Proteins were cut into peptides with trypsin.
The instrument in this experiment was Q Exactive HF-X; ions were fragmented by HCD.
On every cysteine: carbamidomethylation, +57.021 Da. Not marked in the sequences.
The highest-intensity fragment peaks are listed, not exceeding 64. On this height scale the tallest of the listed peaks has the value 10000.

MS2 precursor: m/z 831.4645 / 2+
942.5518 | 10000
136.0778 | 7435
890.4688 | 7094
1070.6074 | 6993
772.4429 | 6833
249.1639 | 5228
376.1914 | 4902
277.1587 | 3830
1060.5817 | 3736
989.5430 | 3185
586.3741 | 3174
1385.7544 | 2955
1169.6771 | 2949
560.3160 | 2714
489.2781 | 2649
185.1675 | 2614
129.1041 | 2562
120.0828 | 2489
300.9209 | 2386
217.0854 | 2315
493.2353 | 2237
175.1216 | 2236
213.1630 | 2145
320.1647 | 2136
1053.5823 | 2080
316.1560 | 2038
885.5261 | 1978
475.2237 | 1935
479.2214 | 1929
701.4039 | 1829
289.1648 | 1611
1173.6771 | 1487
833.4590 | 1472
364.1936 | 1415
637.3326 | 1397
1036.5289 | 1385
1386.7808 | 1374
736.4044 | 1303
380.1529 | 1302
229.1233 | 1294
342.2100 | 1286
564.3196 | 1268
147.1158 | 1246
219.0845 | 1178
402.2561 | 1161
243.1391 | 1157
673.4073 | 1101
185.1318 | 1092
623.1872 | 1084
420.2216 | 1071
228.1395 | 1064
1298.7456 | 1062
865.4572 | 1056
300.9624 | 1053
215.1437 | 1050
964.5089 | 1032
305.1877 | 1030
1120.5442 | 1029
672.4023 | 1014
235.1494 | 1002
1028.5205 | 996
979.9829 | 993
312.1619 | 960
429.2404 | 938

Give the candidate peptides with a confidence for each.
1) IYSEVQGIADALLNR [0.90]

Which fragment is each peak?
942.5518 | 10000 y9
136.0778 | 7435 immonium Y
890.4688 | 7094 b8
1070.6074 | 6993 y10
772.4429 | 6833 y7
249.1639 | 5228 a2
376.1914 | 4902 ?
277.1587 | 3830 b2
1060.5817 | 3736 ?
989.5430 | 3185 ?
586.3741 | 3174 y5
1385.7544 | 2955 y13
1169.6771 | 2949 y11
560.3160 | 2714 ?
489.2781 | 2649 ?
185.1675 | 2614 ?
129.1041 | 2562 ?
120.0828 | 2489 ?
300.9209 | 2386 ?
217.0854 | 2315 SE internal
493.2353 | 2237 b4
175.1216 | 2236 y1
213.1630 | 2145 ?
320.1647 | 2136 ?
1053.5823 | 2080 y10-NH3
316.1560 | 2038 SEV internal
885.5261 | 1978 y8
475.2237 | 1935 b4-H2O
479.2214 | 1929 YSEV internal
701.4039 | 1829 y6
289.1648 | 1611 y2
1173.6771 | 1487 ?
833.4590 | 1472 ?
364.1936 | 1415 b3
637.3326 | 1397 ?
1036.5289 | 1385 ?
1386.7808 | 1374 ?
736.4044 | 1303 ?
380.1529 | 1302 YSE internal
229.1233 | 1294 EV internal
342.2100 | 1286 ?
564.3196 | 1268 ?
147.1158 | 1246 ?
219.0845 | 1178 ?
402.2561 | 1161 y3
243.1391 | 1157 ?
673.4073 | 1101 ?
185.1318 | 1092 IA internal
623.1872 | 1084 ?
420.2216 | 1071 ?
228.1395 | 1064 ?
1298.7456 | 1062 ?
865.4572 | 1056 ?
300.9624 | 1053 ?
215.1437 | 1050 ?
964.5089 | 1032 ?
305.1877 | 1030 ?
1120.5442 | 1029 ?
672.4023 | 1014 ?
235.1494 | 1002 ?
1028.5205 | 996 ?
979.9829 | 993 ?
312.1619 | 960 ?
429.2404 | 938 ?

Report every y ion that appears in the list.
y1, y2, y3, y5, y6, y7, y8, y9, y10, y11 and y13.